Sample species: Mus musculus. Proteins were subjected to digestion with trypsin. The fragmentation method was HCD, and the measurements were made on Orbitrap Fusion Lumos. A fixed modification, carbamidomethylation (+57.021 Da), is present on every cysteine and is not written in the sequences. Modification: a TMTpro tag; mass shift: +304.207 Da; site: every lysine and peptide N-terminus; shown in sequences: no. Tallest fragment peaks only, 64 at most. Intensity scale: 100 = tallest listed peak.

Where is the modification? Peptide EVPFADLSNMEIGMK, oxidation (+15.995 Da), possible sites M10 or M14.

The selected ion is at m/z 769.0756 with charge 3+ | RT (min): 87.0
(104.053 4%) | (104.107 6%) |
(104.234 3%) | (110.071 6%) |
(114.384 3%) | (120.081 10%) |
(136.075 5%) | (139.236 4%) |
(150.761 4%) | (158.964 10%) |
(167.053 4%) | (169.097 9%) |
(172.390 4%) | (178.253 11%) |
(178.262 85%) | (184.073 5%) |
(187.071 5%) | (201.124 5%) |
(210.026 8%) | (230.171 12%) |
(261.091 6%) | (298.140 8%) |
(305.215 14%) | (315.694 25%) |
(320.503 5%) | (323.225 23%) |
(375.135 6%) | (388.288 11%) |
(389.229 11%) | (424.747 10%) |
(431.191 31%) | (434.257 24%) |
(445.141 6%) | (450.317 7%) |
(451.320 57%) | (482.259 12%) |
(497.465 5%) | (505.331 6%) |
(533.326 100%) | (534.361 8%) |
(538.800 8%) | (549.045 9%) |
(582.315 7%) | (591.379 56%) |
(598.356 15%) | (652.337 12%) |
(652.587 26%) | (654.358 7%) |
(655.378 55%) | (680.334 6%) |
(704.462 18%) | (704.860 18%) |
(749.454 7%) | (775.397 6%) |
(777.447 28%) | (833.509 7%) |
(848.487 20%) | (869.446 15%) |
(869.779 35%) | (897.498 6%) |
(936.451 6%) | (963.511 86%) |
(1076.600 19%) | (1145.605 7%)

The modified residue is M14: EVPFADLSNMEIGM(ox)K. There is a fit between y2 at 598.356, y3 at 655.378 and y5 at 897.498 and M14, and none between y2 at 598.356, y3 at 655.378 and y5 at 897.498 and M10.

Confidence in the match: confident, 99%
Identified fragments:
* 451.320 = y1
* 598.356 = y2
* 655.378 = y3
* 897.498 = y5
* 434.257 = b1
* 533.326 = b2
* 777.447 = b4
* 848.487 = b5
* 963.511 = b6
* 1076.600 = b7
* 534.361 = y2-CH4SO
* 591.379 = y3-CH4SO
* 704.462 = y4-CH4SO
* 833.509 = y5-CH4SO
* 505.331 = a2
* 749.454 = a4
* 187.071 = internal AD
* 201.124 = internal LS
* 261.091 = internal ME
* 375.135 = internal NME
* 431.191 = internal PFAD
* 104.053 = M immonium
* 120.081 = F immonium
* 305.215 = intact tag